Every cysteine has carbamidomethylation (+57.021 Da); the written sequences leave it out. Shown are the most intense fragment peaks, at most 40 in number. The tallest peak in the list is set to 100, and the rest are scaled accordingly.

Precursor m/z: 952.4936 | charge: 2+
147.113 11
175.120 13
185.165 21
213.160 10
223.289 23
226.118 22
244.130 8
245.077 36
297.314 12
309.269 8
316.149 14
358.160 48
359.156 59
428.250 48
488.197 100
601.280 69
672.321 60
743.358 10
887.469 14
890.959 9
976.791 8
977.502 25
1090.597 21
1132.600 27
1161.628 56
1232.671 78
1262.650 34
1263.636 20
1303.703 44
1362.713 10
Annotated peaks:
147.113,y1 +K
977.502,y9
1090.597,y10 +I
1161.628,y11 +A
1232.671,y12 +A
1303.703,y13 +A
887.469,y17++
244.130,b2 +(carb)-SI
359.156,b3 +D
488.197,b4 +E
601.280,b5 +L
672.321,b6 +A
743.358,b7 +A
226.118,b2-H2O
245.077,internal DE
358.160,internal IDE
ID: (carb)-SIDELAAAIADNKIAMSK (prob. 0.90)
Modifications: carbamylation on the N-terminus
Molecular formula: C80H138N22O29S
Theoretical neutral mass: 1902.9721 Da
Matched intensity: 72%
Bonds covered: 10 of 17
Species: Nitrososphaera viennensis
Observed mass: 1902.973 Da
Order taken from the database: A10-S17

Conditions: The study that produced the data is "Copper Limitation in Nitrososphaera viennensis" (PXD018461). The sample analysed here came from Nitrososphaera viennensis EN76. Recorded for this sample: strain: EN76; material: cells; treatment: copper limitation (TETA chelator); time: 13 days; extract: TRIzol protein extract. Enzymatic digestion was performed using trypsin. Instrument = Q Exactive Plus. Multiply charged fragments may be listed at their singly charged m/z, since the data were charge-deconvoluted.